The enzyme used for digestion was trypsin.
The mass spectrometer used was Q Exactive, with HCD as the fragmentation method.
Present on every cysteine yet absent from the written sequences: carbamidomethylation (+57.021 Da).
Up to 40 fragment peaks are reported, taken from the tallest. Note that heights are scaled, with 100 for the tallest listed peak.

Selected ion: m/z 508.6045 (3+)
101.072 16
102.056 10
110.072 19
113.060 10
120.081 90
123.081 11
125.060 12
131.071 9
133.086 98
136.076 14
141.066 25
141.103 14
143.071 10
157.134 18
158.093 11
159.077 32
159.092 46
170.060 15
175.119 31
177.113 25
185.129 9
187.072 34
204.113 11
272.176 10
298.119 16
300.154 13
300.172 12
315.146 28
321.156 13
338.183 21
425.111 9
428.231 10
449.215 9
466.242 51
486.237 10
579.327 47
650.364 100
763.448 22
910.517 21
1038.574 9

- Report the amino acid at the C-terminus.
  R (arginine).

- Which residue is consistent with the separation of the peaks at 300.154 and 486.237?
  A difference of 186.083 is observed; it matches tryptophan (W), residue mass 186.079.

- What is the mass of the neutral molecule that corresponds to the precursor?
  That works out to 1522.792 Da: (m/z − 1.00728) × 3.

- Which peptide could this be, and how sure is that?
  GEIWQFLALQYR [0.99]

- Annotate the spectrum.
    175.119 y(1)+
  338.183 y(2)+
  466.242 y(3)+
  579.327 y(4)+
  650.364 y(5)+
  763.448 y(6)+
  910.517 y(7)+
  1038.574 y(8)+
  187.072 b(2)+
  300.154 b(3)+
  486.237 b(4)+
  158.093 y(1)-NH3+
  321.156 y(2)-NH3+
  449.215 y(3)-NH3+
  159.077 a(2)+
  157.134 int LA-CO
  185.129 int LA
  272.176 int IW-CO
  300.172 int IW
  315.146 int WQ
  428.231 int IWQ
  101.072 imm(Q)
  102.056 imm(E)
  120.081 imm(F)
  136.076 imm(Y)
  159.092 imm(W)

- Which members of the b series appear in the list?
  b2, b3 and b4.

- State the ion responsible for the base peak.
  m/z 650.364 corresponds to y(5)+, i.e. the last 5 residues (ALQYR), charge 1+.

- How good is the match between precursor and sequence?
  From the calculated m/z, 508.6050, an error of -1.0 ppm follows.

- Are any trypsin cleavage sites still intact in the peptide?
  There are none.